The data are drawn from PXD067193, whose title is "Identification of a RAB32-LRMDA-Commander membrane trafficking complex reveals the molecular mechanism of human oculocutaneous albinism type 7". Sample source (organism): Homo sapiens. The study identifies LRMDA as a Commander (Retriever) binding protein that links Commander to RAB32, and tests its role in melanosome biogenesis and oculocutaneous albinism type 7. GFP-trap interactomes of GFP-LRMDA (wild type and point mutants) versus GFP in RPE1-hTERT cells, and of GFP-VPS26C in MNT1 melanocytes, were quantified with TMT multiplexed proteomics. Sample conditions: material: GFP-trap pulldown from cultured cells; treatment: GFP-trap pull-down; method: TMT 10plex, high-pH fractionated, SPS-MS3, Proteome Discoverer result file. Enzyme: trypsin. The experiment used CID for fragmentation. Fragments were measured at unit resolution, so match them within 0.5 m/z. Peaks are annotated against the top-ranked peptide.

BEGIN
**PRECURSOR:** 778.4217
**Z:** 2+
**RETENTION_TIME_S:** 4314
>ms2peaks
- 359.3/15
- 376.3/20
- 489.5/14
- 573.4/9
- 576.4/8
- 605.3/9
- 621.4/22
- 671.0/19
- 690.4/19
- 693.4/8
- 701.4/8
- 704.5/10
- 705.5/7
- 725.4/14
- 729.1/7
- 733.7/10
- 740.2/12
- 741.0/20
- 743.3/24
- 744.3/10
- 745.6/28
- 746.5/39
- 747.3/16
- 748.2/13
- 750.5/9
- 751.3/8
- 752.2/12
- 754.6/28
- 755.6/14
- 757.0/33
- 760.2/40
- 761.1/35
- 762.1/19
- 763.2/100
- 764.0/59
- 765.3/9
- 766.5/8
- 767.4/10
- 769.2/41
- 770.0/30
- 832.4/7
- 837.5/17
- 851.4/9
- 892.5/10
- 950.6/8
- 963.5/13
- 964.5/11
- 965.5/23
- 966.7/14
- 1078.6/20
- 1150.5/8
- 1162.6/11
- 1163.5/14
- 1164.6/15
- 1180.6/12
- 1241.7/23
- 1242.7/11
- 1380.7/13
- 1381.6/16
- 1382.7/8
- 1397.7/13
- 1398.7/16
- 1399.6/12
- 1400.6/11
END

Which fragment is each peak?
* 769.2 = p-H2O++
* 965.5 = y6
* 1241.7 = y8
* 621.4 = y8++
* 1078.6 = y7
* 376.3 = y1
* 690.4 = y4
* 837.5 = y5
* 359.3 = y1-NH3
* 489.5 = y2
* 966.7 = y6 iso1
* 1163.5 = b10-NH3
* 963.5 = b8-NH3
* 1180.6 = b10
* 1162.6 = b10-H2O
* 1242.7 = y8 iso1
* 573.4 = b5-H2O
* 701.4 = b6-H2O
* 576.4 = y3

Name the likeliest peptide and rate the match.
NSLYLQM(+15.99)NSLK(+229.16)
Certainty: 99%

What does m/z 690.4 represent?
Ion y4 is the peak at m/z 690.4: the last 4 residues (NSLK), charge 1+.

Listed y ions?
y1, y2, y3, y4, y5, y6, y7 and y8.